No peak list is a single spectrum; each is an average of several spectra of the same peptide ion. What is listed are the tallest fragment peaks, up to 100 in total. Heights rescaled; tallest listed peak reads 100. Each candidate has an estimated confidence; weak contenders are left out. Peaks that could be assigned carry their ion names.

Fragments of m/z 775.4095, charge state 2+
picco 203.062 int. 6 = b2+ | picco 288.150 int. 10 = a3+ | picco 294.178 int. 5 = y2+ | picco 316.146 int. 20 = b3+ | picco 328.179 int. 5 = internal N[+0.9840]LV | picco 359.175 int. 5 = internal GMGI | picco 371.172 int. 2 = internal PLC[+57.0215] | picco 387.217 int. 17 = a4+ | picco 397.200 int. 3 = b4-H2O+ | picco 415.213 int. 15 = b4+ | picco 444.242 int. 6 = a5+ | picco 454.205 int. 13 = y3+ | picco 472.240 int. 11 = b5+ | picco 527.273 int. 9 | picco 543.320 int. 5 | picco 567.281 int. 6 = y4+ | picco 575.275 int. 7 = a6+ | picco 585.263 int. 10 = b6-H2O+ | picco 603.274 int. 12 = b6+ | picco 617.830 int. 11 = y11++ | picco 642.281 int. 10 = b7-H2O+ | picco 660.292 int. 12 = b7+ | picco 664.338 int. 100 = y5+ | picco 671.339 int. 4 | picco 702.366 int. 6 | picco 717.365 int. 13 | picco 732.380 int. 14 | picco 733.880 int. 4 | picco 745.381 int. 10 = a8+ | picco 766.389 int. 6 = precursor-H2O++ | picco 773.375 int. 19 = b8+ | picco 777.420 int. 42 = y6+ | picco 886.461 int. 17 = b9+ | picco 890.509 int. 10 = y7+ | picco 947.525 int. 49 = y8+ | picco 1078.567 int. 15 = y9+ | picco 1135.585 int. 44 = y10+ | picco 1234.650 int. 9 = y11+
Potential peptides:
  SN[+0.9840]LVGMGIIPLC[+57.0215]FK	0.99
PTMs: deamidation on N2 and carbamidomethylation on C12
Elemental formula: C70H116N16O19S2
Calculated monoisotopic mass: 1548.8044 Da
Order taken from the database: S1-N2, F13-K14

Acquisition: Sample from Zea mays. Fragmentation by CID.